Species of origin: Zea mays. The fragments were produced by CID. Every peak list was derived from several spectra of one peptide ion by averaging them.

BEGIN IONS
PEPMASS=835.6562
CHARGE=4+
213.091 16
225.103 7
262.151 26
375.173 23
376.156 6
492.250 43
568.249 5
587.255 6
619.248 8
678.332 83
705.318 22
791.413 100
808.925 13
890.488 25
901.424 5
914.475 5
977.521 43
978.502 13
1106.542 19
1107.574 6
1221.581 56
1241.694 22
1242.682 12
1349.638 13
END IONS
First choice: HSTGQGHPVKLVPYNPDYQDESVLWTESR, probability 99%
Modifications: none
Share of listed intensity explained: 95%
Order taken from the database: H1-S2, T3-G6, P8-V9, K10-V12, P13-D17, T26-E27, S28-R29
Assignments: int(PD) at 213.091 | b2 at 225.103 | y2 at 262.151 | int(PYN) at 375.173 | int(PDY) at 376.156 | y4 at 492.250 | b6 at 568.249 | int(PYNPD) at 587.255 | int(PDYQD) at 619.248 | y5 at 678.332 | b7 at 705.318 | y6 at 791.413 | y7 at 890.488 | b9 at 901.424 | b17++ at 914.475 | y8 at 977.521 | y9 at 1106.542 | y10 at 1221.581 | b12 at 1241.694 | b12 iso1 at 1242.682 | y11 at 1349.638